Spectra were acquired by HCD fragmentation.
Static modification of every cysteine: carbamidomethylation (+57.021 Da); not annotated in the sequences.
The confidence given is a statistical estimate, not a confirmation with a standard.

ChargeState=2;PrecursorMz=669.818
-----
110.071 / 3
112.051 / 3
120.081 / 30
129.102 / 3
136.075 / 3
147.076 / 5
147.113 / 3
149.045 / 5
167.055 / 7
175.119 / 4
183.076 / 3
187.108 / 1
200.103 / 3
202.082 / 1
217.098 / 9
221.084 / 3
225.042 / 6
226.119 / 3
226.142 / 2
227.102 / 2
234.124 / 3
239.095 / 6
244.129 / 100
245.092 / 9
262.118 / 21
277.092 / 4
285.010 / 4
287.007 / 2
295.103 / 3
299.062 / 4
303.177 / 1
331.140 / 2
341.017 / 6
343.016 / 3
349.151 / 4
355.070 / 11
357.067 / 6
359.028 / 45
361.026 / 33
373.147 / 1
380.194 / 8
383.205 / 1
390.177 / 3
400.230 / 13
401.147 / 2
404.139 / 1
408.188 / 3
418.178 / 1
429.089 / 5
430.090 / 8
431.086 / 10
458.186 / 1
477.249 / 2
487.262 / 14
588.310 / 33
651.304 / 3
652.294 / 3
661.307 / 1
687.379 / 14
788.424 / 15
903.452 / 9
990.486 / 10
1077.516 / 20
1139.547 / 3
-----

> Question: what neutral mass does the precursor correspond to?
1337.621 Da [(m/z − 1.00728) × 2].

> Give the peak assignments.
175.119 y1 | 303.177 y2 | 400.230 y3 | 487.262 y4 | 588.310 y5 | 687.379 y6 | 788.424 y7 | 903.452 y8 | 990.486 y9 | 1077.516 y10 | 262.118 b2 | 349.151 b3 | 383.205 y3-NH3 | 245.092 b2-NH3 | 331.140 b3-H2O | 234.124 a2 | 661.307 prec-NH3^2+ | 404.139 int NSSD | 120.081 imm F

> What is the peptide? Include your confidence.
FNSSDTVTSPQR
Confidence in the match: firm, 99%
Also possible: none in contention